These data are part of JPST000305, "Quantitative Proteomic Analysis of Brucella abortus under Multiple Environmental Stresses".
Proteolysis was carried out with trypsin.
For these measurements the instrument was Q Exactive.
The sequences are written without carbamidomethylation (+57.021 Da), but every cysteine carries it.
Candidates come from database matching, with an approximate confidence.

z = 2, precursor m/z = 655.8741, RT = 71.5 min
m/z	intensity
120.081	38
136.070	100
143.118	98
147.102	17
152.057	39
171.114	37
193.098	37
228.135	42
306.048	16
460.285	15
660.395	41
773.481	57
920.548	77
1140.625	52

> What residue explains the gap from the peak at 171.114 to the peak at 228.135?
Observed difference: 57.021. Matching residue: glycine (G). Residue mass: 57.021.

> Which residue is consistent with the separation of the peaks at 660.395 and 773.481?
Peak-to-peak difference 113.086; matches leucine or isoleucine (L/I), residue mass 113.084.

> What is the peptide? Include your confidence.
1. GIGYFLSLELAK, probability 0.99

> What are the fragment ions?
460.285 (y4) | 660.395 (y6) | 773.481 (y7) | 920.548 (y8) | 1140.625 (y10) | 171.114 (b2) | 228.135 (b3) | 143.118 (a2) | 120.081 (imm(F))

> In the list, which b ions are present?
b2 and b3.

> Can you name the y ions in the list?
y4, y6, y7, y8 and y10.

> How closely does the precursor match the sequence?
By calculation the m/z is 655.8714, which means an error of +4.2 ppm.

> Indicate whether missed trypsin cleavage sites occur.
None.